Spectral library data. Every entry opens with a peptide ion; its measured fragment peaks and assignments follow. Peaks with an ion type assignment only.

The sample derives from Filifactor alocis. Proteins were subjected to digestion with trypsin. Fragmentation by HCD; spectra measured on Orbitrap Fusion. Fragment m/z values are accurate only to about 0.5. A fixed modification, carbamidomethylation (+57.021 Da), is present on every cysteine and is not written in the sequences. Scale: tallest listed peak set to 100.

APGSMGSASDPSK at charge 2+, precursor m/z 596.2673
1. 141.1   15.6 a2
2. 147.1   9.3 y1
3. 169.1   14.0 b2
4. 226.0   9.4 b3
5. 234.1   8.0 y2
6. 295.1   8.6 b4-H2O
7. 313.1   17.4 b4
8. 331.2   71.5 y3
9. 416.2   4.6 a5
10. 426.2   4.5 b5-H2O
11. 440.3   6.3 y9++
12. 444.2   9.3 b5
13. 446.1   6.1 y4
14. 501.3   5.9 b6
15. 533.1   4.6 y5
16. 551.9   18.6 y12-H2O++
17. 560.8   100.0 y12++
18. 570.2   6.7 b7-H2O
19. 587.5   8.1 precursor-H2O++
20. 604.4   6.3 y6
21. 691.3   7.4 y7
22. 748.2   48.0 y8
23. 749.2   12.5 y8 isotope
24. 843.4   7.5 b10-H2O
25. 861.3   28.6 b10
26. 879.4   22.1 y9
27. 880.4   10.3 y9 isotope
28. 966.3   19.8 y10
29. 967.4   4.0 y10 isotope
30. 1005.4   4.3 y11-H2O
31. 1023.4   58.9 y11
32. 1024.4   16.0 y11 isotope
Reliability: almost certain

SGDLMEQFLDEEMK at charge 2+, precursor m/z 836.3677
1. 260.0   100.0 b3
2. 278.1   15.2 y2
3. 345.1   24.1 a4
4. 355.0   6.3 b4-H2O
5. 373.1   32.3 b4
6. 373.9   8.2 b4 isotope
7. 389.1   17.1 y3-H2O
8. 476.1   7.1 a5
9. 486.2   6.7 b5-H2O
10. 504.2   12.3 b5
11. 518.3   7.9 y4-H2O
12. 536.2   22.9 y4
13. 537.4   7.4 y4 isotope
14. 651.2   24.9 y5
15. 652.2   8.5 y5 isotope
16. 743.1   6.2 b7-H2O
17. 761.3   6.6 b7
18. 764.4   34.0 y6
19. 765.2   9.8 y6 isotope
20. 890.3   7.5 b8-H2O
21. 891.2   7.9 b8-NH3
22. 911.3   59.5 y7
23. 912.3   15.9 y7 isotope
24. 1022.3   20.3 y8-NH3
25. 1023.4   7.4 y8-NH3 isotope
26. 1039.3   27.0 y8
27. 1040.4   20.7 y8 isotope
28. 1150.3   16.3 y9-H2O
29. 1151.3   8.2 y9-H2O isotope
30. 1168.3   82.5 y9
31. 1169.4   43.4 y9 isotope
32. 1299.4   51.6 y10
33. 1300.4   30.1 y10 isotope
34. 1412.5   7.7 y11
Reliability: almost certain

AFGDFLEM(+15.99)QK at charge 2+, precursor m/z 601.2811
1. 147.1   9.8 y1
2. 191.1   100.0 a2
3. 219.0   38.9 b2
4. 276.2   17.3 b3
5. 391.1   14.5 b4
6. 422.2   24.0 y3
7. 510.2   7.5 a5
8. 551.3   24.0 y4
9. 565.9   10.5 y9++
10. 592.5   6.7 precursor-H2O++
11. 651.4   14.3 b6
12. 664.3   27.7 y5
13. 665.4   14.7 y5 isotope
14. 811.4   30.7 y6
15. 812.3   7.8 y6 isotope
16. 926.4   11.5 y7
17. 927.4   13.4 b8
18. 983.4   92.5 y8
19. 984.3   33.3 y8 isotope
Reliability: almost certain